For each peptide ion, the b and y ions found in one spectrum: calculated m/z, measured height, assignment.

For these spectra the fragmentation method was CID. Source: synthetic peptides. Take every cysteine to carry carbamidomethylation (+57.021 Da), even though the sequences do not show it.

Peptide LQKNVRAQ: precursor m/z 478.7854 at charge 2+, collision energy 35
147.076=5 <y1>
218.114=3 <y2>
242.150=42 <b2>
242.648=4 <b4++>
358.214=52 <y6++>
370.245=8 <b3>
374.215=17 <y3>
405.751=11 <b7++>
422.243=15 <y7++>
473.283=21 <y4>
484.288=2 <b4>
583.356=6 <b5>
587.326=76 <y5>
715.421=100 <y6>
739.457=6 <b6>
810.494=8 <b7>

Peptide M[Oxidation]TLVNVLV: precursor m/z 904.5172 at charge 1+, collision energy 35
362.174=5 <b3>
444.282=3 <y4>
461.243=11 <b4>
543.350=4 <y5>
575.286=16 <b5>
656.434=41 <y6>
674.354=100 <b6>
787.438=69 <b7>

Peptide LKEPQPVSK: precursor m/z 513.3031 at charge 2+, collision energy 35
234.145=4 <y2>
242.186=34 <b2>
371.229=51 <b3>
396.734=1 <b7++>
430.266=18 <y4>
456.761=25 <y8++>
558.325=2 <y5>
596.340=6 <b5>
655.377=100 <y6>
784.420=83 <y7>
792.461=6 <b7>
879.493=4 <b8>